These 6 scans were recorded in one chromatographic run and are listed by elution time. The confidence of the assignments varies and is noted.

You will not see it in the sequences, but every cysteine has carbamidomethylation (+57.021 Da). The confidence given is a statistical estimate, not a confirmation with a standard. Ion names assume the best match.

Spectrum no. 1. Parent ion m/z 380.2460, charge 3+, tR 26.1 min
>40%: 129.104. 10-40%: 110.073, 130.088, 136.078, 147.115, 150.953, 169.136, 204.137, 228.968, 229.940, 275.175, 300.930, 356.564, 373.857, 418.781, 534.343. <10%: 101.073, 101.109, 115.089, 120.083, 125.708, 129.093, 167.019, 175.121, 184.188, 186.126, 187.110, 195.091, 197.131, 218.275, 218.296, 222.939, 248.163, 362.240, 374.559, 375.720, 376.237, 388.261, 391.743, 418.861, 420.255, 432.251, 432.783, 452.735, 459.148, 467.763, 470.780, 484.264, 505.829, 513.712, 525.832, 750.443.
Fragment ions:
147.115 → y1
204.137 → y2
275.175 → y3
388.261 → y4
505.829 → y9++
534.343 → y10++
356.564 → y10+++
376.237 → b7++
432.783 → b8++
129.104 → y1-H2O
130.088 → y1-NH3
186.126 → y2-H2O
187.110 → y2-NH3
525.832 → y10-NH3++
120.083 → b3-H2O++
101.073 → a2
101.109 → immonium K
Sequences that fit:
- AGKRPQLLAGK [95%]
Mods: none
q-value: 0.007

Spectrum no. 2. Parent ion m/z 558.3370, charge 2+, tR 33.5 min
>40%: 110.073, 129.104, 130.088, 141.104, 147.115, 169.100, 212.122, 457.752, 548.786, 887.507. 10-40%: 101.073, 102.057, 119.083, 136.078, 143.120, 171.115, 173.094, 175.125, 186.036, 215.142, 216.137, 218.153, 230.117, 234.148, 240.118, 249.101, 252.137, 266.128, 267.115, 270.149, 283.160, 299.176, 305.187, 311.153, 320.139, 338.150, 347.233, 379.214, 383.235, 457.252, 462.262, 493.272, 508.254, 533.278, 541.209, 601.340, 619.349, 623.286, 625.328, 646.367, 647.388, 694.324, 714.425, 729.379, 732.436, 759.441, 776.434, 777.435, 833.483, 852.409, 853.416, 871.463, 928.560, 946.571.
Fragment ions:
147.115 → y1
234.148 → y2
305.187 → y3
619.349 → y6
732.436 → y7
946.571 → y9
169.100 → b2
270.149 → b3
383.235 → b4
129.104 → y1-H2O
130.088 → y1-NH3
216.137 → y2-H2O
601.340 → y6-H2O
714.425 → y7-H2O
928.560 → y9-H2O
252.137 → b3-H2O
141.104 → a2
101.073 → immonium Q
Sequences that fit:
- PATLLVQSASK picked at isotope +1 [90%]
Mods: none
Looks chimeric with: HQLEDAENNYDLSK, charge 3, m/z 559.27; its peaks: b2 266.128, y3 347.233, b3 379.214, y4 462.262, b5 623.286, y5 625.328, b6 694.324, y7 853.416

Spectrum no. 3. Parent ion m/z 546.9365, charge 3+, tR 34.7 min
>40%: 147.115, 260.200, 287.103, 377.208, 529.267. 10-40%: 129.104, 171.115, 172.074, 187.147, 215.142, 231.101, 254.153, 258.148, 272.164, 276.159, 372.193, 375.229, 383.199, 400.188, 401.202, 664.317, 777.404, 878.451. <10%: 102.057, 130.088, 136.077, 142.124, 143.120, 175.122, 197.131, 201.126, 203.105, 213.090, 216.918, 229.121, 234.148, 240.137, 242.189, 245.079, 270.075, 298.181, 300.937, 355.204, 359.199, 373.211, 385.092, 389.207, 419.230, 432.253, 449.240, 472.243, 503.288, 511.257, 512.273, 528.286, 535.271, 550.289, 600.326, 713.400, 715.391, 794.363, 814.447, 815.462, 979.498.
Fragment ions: -
Sequences that fit: none found

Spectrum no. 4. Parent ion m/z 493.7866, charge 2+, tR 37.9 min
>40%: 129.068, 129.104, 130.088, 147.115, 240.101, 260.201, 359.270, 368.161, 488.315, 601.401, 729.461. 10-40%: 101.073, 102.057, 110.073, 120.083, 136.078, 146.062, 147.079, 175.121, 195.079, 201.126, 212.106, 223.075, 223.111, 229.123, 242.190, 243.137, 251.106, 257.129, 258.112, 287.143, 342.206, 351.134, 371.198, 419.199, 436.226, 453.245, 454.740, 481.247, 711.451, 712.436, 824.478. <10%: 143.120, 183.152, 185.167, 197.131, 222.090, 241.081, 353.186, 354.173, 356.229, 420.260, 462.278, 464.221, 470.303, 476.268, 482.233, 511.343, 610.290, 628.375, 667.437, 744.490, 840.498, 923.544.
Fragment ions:
147.115 → y1
260.201 → y2
359.270 → y3
488.315 → y4
601.401 → y5
729.461 → y6
258.112 → b2
129.104 → y1-H2O
130.088 → y1-NH3
242.190 → y2-H2O
470.303 → y4-H2O
711.451 → y6-H2O
712.436 → y6-NH3
356.229 → y6-H2O++
840.498 → y7-NH3
420.260 → y7-H2O++
240.101 → b2-H2O
368.161 → b3-H2O
481.247 → b4-H2O
482.233 → b4-NH3
610.290 → b5-H2O
102.057 → a1
201.126 → internal EV-CO
229.123 → internal EV
243.137 → internal LE
257.129 → internal QQ
342.206 → internal LEV
353.186 → internal QLE-H2O
371.198 → internal QLE
101.073 → immonium Q
Sequences that fit:
- EQQLEVIK [99%]
Mods: none
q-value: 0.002

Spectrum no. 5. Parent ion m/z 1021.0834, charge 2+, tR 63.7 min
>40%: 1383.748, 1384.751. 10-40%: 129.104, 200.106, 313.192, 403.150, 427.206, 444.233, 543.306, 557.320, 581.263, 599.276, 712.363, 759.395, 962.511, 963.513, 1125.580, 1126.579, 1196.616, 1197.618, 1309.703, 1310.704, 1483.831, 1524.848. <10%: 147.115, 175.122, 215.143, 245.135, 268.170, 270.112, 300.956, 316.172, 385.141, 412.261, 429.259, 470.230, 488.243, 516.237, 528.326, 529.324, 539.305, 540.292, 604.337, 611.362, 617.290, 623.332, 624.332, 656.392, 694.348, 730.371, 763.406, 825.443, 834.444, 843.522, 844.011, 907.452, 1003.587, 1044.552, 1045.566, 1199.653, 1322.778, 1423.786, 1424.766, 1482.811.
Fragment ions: -
Sequences that fit: no reliable match

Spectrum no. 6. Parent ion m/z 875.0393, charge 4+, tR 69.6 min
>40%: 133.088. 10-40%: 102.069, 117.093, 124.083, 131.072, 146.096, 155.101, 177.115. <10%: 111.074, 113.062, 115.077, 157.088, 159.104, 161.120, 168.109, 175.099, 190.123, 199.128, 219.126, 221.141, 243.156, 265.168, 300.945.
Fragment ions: -
Sequences that fit: not identified

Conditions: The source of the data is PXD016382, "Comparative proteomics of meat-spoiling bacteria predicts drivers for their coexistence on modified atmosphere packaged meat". The digesting enzyme was trypsin. Recorded with HCD fragmentation (instrument: Q Exactive HF-X).